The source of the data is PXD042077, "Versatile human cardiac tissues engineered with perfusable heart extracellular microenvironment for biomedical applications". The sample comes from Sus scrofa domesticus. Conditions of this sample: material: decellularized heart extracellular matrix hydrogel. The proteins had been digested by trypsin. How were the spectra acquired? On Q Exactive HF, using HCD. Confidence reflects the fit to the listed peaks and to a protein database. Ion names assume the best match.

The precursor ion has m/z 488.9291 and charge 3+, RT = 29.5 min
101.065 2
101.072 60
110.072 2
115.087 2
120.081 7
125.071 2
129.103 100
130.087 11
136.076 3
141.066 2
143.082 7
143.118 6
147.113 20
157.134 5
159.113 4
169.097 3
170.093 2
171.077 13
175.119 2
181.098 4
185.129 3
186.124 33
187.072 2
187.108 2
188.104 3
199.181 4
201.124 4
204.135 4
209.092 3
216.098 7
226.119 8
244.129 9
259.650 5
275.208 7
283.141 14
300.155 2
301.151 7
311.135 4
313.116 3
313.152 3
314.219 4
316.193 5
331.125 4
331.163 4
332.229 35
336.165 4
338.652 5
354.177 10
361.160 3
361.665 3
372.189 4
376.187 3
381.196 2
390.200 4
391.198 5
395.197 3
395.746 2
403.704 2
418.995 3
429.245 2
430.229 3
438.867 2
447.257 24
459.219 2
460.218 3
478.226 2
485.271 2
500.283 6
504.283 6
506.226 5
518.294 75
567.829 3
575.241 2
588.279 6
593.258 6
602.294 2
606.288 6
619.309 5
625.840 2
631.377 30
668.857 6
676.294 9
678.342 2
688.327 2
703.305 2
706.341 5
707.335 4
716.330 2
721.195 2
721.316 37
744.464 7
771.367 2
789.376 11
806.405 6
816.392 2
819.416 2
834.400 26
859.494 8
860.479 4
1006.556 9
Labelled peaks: [(147.113, "y1 +K"), (275.208, "y2 +K"), (332.229, "y3 +G"), (447.257, "y4 +D"), (518.294, "y5 +A"), (259.650, "y5(2+)"), (631.377, "y6 +I"), (316.193, "y6(2+)"), (744.464, "y7 +I"), (859.494, "y8 +D"), (1006.556, "y9 +F"), (567.829, "y10(2+) +K"), (668.857, "y12(2+) +SD"), (216.098, "b2 +[Carbamidomethyl]-AS"), (331.125, "b3 +D"), (459.219, "b4 +K"), (606.288, "b5 +F"), (721.316, "b6 +D"), (361.160, "b6(2+)"), (834.400, "b7 +I"), (129.103, "y1-H2O"), (130.087, "y1-NH3"), (314.219, "y3-H2O"), (429.245, "y4-H2O"), (430.229, "y4-NH3"), (500.283, "y5-H2O"), (313.116, "b3-H2O"), (588.279, "b5-H2O"), (703.305, "b6-H2O"), (816.392, "b7-H2O"), (101.072, "a1"), (188.104, "a2"), (806.405, "a7"), (157.134, "int IA-CO"), (185.129, "int IA"), (186.124, "int GK"), (187.072, "int AD"), (244.129, "int DK"), (300.155, "int IAD"), (301.151, "int DGK"), (313.152, "int SDK-H2O"), (331.163, "int SDK"), (372.189, "int ADGK"), (376.187, "int FDI"), (391.198, "int DKF"), (504.283, "int KFDI"), (506.226, "int DKFD"), (120.081, "Imm-F")]
Plausible peptides:
1) [Carbamidomethyl]-ASDKFDIIADGKK - very likely
Mods: carbamidomethylation on the N-terminus | Formula: C64H105N17O22 | Intensity explained: 75% | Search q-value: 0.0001 | Order not shown by the fragments: none